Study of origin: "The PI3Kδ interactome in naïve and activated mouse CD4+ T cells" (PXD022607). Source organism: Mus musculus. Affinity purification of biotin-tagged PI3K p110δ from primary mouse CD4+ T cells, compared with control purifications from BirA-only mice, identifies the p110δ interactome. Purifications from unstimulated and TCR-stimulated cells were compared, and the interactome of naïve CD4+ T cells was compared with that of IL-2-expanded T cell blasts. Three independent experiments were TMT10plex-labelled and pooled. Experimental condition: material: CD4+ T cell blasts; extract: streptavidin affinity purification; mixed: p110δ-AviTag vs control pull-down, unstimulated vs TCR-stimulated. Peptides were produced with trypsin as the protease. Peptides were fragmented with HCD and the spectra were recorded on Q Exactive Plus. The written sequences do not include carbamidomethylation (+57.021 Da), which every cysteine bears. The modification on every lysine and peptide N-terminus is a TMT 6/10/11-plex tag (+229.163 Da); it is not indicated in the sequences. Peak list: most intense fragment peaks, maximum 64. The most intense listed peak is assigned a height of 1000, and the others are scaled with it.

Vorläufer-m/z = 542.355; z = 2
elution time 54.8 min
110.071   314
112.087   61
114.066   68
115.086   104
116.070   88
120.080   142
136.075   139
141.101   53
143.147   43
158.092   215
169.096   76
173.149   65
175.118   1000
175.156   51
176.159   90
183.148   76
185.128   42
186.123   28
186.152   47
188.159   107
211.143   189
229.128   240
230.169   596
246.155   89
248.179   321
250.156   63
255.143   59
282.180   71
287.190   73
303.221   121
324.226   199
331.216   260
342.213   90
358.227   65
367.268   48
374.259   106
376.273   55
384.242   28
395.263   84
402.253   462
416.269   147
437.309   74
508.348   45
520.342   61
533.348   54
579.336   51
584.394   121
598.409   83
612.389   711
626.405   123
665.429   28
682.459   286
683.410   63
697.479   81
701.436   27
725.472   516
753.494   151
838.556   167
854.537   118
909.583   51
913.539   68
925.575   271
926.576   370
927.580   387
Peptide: TAPLILAR 99%
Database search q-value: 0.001 | Protein: E3 ubiquitin-protein ligase UBR4 (Ubr4, A2AN08) | Taxon: Mus musculus | Neutral mass: 1082.695 Da | Residues the ladder does not order: P3-L4
Marked peaks:
110.071   314 <none>
112.087   61 <R-NH3 immonium>
114.066   68 <none>
115.086   104 <none>
116.070   88 <none>
120.080   142 <none>
136.075   139 <none>
141.101   53 <internal AP-CO>
143.147   43 <none>
158.092   215 <y1-NH3>
169.096   76 <internal AP>
173.149   65 <none>
175.118   1000 <y1>
175.156   51 <none>
176.159   90 <none>
183.148   76 <internal PL-CO>
185.128   42 <internal LA>
186.123   28 <none>
186.152   47 <none>
188.159   107 <none>
211.143   189 <internal PL>
229.128   240 <y2-NH3>
230.169   596 <tag ion>
246.155   89 <y2>
248.179   321 <none>
250.156   63 <none>
255.143   59 <none>
282.180   71 <internal APL>
287.190   73 <none>
303.221   121 <a1>
324.226   199 <internal PLI>
331.216   260 <b1>
342.213   90 <y3-NH3>
358.227   65 <none>
367.268   48 <none>
374.259   106 <a2>
376.273   55 <none>
384.242   28 <b2-H2O>
395.263   84 <internal APLI>
402.253   462 <b2>
416.269   147 <none>
437.309   74 <internal PLIL>
508.348   45 <internal PLILA>
520.342   61 <none>
533.348   54 <parent-H2O++>
579.336   51 <none>
584.394   121 <a4>
598.409   83 <none>
612.389   711 <b4>
626.405   123 <none>
665.429   28 <y6-NH3>
682.459   286 <y6>
683.410   63 <none>
697.479   81 <a5>
701.436   27 <none>
725.472   516 <b5>
753.494   151 <y7>
838.556   167 <b6>
854.537   118 <none>
909.583   51 <none>
913.539   68 <none>
925.575   271 <none>
926.576   370 <none>
927.580   387 <none>